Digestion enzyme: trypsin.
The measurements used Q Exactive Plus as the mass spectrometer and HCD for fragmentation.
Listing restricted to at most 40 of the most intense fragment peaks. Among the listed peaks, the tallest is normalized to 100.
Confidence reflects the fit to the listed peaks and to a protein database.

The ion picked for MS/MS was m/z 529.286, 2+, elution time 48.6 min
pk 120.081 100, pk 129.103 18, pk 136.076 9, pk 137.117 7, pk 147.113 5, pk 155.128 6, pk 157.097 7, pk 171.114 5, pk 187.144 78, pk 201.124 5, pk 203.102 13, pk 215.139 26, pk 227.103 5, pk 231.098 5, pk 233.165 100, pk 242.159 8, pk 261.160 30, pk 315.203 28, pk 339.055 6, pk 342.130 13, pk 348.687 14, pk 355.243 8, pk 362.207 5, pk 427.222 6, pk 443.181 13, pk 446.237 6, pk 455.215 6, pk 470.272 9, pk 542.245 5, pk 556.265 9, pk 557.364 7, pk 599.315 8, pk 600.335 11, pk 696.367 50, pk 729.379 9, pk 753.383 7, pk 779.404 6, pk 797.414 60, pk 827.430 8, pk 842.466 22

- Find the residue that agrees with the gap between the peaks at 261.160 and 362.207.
  For a gap of 101.047, the match is threonine (T), with residue mass 101.048.

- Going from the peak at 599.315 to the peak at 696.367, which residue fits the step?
  Taking the difference yields 97.052, in agreement with proline (P), residue mass 97.053.

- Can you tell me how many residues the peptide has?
  It has 9 residues.

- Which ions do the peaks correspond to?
  y1 155.13; y2 242.16; y3 355.24; y4 470.27; y5 599.32; y6 696.37; y6^2 348.69; y7 797.41; b2 261.16; b3 362.21; y1-H2O 137.12; y7-H2O 779.40; a2 233.17; int IT-CO 187.14; int LS 201.12; int IT 215.14; int PE 227.10; int PED 342.13; int TPED 443.18; int PEDL 455.22; int PEDLS 542.25; immonium F 120.08

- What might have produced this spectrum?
    FITPEDLSK(+8) (0.99)

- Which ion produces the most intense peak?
  m/z 233.165 is due to a2, that is, the first 2 residues (FI), charge 1+, minus CO.